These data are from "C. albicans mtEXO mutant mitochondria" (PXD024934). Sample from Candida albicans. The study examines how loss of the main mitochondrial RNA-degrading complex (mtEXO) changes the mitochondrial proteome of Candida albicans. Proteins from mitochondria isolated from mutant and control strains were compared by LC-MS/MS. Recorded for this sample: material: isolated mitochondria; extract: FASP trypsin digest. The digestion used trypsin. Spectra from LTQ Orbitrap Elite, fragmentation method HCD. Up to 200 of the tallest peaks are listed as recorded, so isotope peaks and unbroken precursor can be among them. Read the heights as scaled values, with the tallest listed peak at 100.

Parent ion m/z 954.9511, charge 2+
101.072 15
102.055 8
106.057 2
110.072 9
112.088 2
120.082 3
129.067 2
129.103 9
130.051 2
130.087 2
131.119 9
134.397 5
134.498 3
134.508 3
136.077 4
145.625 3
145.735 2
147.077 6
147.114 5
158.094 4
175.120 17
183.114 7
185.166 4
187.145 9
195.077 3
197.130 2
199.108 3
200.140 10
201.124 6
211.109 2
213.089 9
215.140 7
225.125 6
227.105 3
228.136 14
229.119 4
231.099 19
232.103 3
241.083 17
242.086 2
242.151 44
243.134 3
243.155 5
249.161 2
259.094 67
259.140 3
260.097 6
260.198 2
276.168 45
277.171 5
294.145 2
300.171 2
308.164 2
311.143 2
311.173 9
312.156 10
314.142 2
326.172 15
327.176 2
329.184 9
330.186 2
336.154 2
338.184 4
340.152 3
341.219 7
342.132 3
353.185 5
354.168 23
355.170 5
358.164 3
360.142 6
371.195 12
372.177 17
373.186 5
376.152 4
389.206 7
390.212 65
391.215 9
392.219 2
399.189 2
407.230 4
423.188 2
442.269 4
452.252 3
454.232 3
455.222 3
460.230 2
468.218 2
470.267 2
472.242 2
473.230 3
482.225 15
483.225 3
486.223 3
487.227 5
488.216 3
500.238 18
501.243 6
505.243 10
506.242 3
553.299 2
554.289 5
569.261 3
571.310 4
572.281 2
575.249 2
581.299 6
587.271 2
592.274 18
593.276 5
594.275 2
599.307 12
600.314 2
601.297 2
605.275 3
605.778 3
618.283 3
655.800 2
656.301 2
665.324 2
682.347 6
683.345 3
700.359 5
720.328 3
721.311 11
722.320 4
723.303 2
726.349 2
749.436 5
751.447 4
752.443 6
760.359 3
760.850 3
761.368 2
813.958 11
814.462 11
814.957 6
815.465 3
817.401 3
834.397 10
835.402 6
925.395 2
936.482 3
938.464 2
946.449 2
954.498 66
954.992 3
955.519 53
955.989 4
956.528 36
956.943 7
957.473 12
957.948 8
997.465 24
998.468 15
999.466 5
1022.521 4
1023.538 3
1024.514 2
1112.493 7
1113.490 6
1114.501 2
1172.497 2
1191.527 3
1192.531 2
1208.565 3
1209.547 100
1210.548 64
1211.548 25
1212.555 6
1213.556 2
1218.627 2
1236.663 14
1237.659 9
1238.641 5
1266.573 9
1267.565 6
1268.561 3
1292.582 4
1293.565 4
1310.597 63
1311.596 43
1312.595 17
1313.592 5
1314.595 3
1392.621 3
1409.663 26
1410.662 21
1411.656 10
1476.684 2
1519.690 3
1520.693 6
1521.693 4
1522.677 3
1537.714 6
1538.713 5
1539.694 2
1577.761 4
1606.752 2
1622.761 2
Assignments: y1 +R at 175.120; y2 +T at 276.168; y3 +N at 390.212; y4 +N[Deamidated] at 505.243; y5 +S at 592.274; y6 +E at 721.311; y7 +L at 834.397; y8 +Y at 997.465; y9 +D at 1112.493; y10 +P at 1209.547; y10(2+) at 605.275; y11 +T at 1310.597; y11(2+) at 655.800; y12 +V at 1409.663; y13 +Q at 1537.714; b2 +EE at 259.094; b3 +I at 372.177; b4 +Q at 500.238; b5 +V at 599.307; b6 +T at 700.359; b13 at 1519.690; y1-17 at 158.094; y2-17 at 259.140; y3-17 at 373.186; y4-18 at 487.227; y4-17 at 488.216; y5-17 at 575.249; y10-18 at 1191.527; y11-18 at 1292.582; y11-17 at 1293.565; y13-17 at 1520.693; y13-18(2+) at 760.359; y13-17(2+) at 760.850; y14-17(2+) at 817.401; b2-18 at 241.083; b3-18 at 354.168; b4-18 at 482.225; b5-18 at 581.299; b6-18 at 682.347; a1 at 102.055; a2 at 231.099; a4 at 472.242; a5 at 571.310; VT-18 internal at 183.114; TP internal at 199.108; QV-28 internal at 200.140; VT internal at 201.124; PD internal at 213.089; EI-28 internal at 215.140; EI-18 internal at 225.125; QV internal at 228.136; IQ internal at 242.151; EI internal at 243.134; QVT-18 internal at 311.173; QVT internal at 329.184; IQV internal at 341.219; EIQ-18 internal at 353.185; EIQ internal at 371.195; PDY internal at 376.152; IQVT internal at 442.269; EIQV internal at 470.267; PDYLE internal at 618.283; immonium Q at 101.072; immonium R-17 at 112.088; immonium Y at 136.077; a2+i at 232.103; b2-18+i at 242.086; IQ internal+i at 243.155; b2+i at 260.097; y2+i at 277.171; QVT internal+i at 330.186; b3-18+i at 355.170; y3+i at 391.215; y3+2i at 392.219; b4-18+i at 483.225; b4+i at 501.243; y4+i at 506.242; y5+i at 593.276; y5+2i at 594.275; b5+i at 600.314; y10(2+)+i at 605.778; y11(2+)+i at 656.301; b6-18+i at 683.345; y6+i at 722.320; y7+i at 835.402; y8+i at 998.468; y8+2i at 999.466; y9+i at 1113.490; y9+2i at 1114.501; y10-18+i at 1192.531; y10+i at 1210.548; y10+2i at 1211.548; y10+3i at 1212.555; y11+i at 1311.596; y11+2i at 1312.595; y11+3i at 1313.592; y12+i at 1410.662; y12+2i at 1411.656; y13-17+i at 1521.693; y13+i at 1538.713
ID: EEIQVTPDYLESN[Deamidated]NTR
Posterior probability: 90%
Other candidates: EEIQVTPDYLESNN[Deamidated]TR (confidence 10%)
Positional isomers that this scan does not fully resolve.
PTMs: deamidation on N13
Theoretical neutral mass: 1907.8749 Da
Precursor error: +6.7 ppm
Intensity explained: 68%
From protein: Cytochrome c oxidase subunit 1 (COX1, P0C8K9)
Residues: 486-501
Organism: Candida albicans
Order not fixed by the main ion series: none